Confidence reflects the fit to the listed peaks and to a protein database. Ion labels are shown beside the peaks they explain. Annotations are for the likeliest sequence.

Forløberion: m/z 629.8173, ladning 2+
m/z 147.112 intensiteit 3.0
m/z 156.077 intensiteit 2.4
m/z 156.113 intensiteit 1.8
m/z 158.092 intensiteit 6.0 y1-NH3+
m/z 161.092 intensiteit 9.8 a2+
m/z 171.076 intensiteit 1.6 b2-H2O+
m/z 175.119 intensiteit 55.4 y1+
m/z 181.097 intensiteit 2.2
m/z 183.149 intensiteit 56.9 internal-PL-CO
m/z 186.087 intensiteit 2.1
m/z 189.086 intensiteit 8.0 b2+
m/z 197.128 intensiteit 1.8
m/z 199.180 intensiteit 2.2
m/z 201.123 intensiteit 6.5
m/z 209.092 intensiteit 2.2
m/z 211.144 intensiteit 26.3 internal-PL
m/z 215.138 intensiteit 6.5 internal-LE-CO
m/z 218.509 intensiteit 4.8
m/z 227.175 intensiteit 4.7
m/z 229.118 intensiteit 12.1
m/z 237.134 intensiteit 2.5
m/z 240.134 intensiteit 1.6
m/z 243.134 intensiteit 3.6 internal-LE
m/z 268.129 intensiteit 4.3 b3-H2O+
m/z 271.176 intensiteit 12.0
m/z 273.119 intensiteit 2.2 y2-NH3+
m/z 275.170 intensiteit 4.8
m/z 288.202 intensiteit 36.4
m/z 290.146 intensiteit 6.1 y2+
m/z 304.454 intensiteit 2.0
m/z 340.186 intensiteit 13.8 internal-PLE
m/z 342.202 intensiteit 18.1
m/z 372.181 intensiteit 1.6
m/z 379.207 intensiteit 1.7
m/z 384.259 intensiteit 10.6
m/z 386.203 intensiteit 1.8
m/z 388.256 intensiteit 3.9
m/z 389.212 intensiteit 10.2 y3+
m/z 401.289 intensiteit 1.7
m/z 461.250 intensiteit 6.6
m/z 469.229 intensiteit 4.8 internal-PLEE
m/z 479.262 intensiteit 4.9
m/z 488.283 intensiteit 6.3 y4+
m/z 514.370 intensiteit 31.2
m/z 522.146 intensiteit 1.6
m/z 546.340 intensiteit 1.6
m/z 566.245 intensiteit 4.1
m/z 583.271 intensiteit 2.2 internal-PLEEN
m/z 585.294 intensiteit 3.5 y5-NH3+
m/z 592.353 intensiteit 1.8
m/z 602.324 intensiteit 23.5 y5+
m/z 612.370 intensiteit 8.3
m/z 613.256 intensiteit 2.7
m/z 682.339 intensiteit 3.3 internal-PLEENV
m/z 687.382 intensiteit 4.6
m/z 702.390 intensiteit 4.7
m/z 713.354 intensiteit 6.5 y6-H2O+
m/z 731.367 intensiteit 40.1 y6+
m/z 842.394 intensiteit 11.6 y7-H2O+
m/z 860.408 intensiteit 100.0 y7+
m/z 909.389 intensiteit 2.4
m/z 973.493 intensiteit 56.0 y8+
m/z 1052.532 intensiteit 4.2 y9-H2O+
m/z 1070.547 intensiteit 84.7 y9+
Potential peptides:
1. STPLEENVVDR | confident
PTMs: none | Error: -0.0 ppm | Intensity explained: 72% | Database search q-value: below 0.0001 | Measured neutral mass: 1257.620 Da

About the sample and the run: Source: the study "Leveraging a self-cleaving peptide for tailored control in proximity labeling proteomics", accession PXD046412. Species sampled: Homo sapiens. Conditions of this sample: material: cells; extract: streptavidin pull-down of biotinylated proteins. Proteolysis was carried out with trypsin. MS used: Q Exactive HF. Fragment peaks have been charge-reduced to 1+ wherever their charge could be determined.